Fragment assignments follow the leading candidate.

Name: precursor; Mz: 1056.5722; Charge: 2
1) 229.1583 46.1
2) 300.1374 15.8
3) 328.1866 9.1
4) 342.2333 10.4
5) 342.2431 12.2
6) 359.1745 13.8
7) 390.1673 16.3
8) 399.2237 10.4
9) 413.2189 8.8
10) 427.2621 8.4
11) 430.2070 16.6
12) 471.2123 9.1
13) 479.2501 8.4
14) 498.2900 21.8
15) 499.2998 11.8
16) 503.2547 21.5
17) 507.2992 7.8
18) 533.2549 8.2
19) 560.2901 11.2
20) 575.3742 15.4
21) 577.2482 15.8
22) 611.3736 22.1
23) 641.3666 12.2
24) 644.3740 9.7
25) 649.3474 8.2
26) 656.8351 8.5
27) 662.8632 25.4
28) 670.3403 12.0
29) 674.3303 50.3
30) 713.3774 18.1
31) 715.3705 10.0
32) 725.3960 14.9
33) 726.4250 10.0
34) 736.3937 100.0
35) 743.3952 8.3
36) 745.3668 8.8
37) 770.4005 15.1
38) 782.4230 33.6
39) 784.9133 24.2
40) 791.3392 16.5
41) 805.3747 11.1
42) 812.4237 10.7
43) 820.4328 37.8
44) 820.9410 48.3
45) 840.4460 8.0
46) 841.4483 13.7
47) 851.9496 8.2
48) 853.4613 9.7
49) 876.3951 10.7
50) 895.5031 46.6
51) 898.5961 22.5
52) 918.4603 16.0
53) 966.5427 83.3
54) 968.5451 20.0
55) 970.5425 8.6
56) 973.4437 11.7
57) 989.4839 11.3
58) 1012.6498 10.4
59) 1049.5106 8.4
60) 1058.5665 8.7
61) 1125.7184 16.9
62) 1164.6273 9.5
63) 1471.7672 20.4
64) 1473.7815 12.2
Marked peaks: 229.1583: y2, 300.1374: int PAM, 342.2431: y3, 413.2189: int PAMI, 430.2070: int APFN, 641.3666: y6, 674.3303: int PFNFPA, 725.3960: b7, 782.4230: b8, 895.5031: b9, 966.5427: b10, 1471.7672: b14
Peptide call: LPLGVC(pam)AGIAPFNFPAMIPL
Match confidence: 90%
Modifications: propionamide on C6
Formula: C101H158N22O23S2
Calculated monoisotopic mass: 2111.1312 Da
Precursor error: -0.6 ppm
Intensity explained: 31%
Bonds covered: 7 of 19
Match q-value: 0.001
From protein: Methylmalonate-semialdehyde/malonate-semialdehyde dehydrogenase [acylating], mitochondrial (ALDH6A1, Q02252)
Protein positions: 174-193
Neutral mass: 2111.130 Da
Termini: one end was not made by the enzyme
Order not fixed by the main ion series: L1-A7, P11-F14, P15-M17, P19-L20

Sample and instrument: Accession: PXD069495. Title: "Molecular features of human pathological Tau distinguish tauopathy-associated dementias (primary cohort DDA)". The sample originates from Homo sapiens. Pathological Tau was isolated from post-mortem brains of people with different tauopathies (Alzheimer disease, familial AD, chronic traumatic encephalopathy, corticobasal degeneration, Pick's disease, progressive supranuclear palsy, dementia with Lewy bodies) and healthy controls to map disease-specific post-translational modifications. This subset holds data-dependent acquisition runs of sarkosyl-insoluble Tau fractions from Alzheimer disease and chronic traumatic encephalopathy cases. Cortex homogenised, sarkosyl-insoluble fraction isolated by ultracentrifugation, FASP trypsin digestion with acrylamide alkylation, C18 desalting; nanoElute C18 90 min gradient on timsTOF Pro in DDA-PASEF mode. The sample: material: cerebral cortex; clinical group: chronic traumatic encephalopathy; extract: sarkosyl-insoluble fraction. Protein digestion was performed with trypsin. MS instrument: timsTOF Pro.